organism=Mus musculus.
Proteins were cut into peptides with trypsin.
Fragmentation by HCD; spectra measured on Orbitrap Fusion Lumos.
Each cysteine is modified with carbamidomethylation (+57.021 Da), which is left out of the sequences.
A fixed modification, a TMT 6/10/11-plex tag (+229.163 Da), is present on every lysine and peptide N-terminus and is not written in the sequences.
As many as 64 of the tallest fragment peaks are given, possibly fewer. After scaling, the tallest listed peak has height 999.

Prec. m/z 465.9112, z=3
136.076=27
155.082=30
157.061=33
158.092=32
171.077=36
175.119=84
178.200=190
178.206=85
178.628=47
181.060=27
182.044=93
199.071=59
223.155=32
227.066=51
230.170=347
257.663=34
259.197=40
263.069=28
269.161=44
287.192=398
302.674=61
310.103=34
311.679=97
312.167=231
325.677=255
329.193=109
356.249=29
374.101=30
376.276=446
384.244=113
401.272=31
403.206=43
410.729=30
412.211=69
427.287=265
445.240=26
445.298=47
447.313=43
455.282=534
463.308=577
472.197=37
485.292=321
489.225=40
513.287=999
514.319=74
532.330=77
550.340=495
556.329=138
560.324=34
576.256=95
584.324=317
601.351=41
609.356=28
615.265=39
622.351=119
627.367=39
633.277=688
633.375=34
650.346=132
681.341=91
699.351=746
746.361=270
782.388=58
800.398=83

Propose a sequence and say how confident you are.
1. GPAEDM[Oxidation]SSK (99%)

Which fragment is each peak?
699.351  b(5)
463.308  y(2)
455.282  b(3)
550.340  y(3)
376.276  y(1)
287.192  b(1)
230.170  tag ion
584.324  b(4)
427.287  a(3)
556.329  a(4)
384.244  b(2)
681.341  b(5)-H2O
532.330  y(3)-H2O
782.388  b(6)-CH4SO
445.298  y(2)-H2O
259.197  a(1)
633.375  y(4)-CH4SO
223.155  y(2)-H2O++
356.249  a(2)
263.069  int. DM[Oxidation]
Looks chimeric with: GPEHLGSCPGR, 3+, precursor 465.90. Ions: y(1) 175.119, y(3) 329.193, y(4) 489.225, b(3) 513.287, y(5) 576.256, y(6) 633.277, b(4) 650.346, y(7) 746.361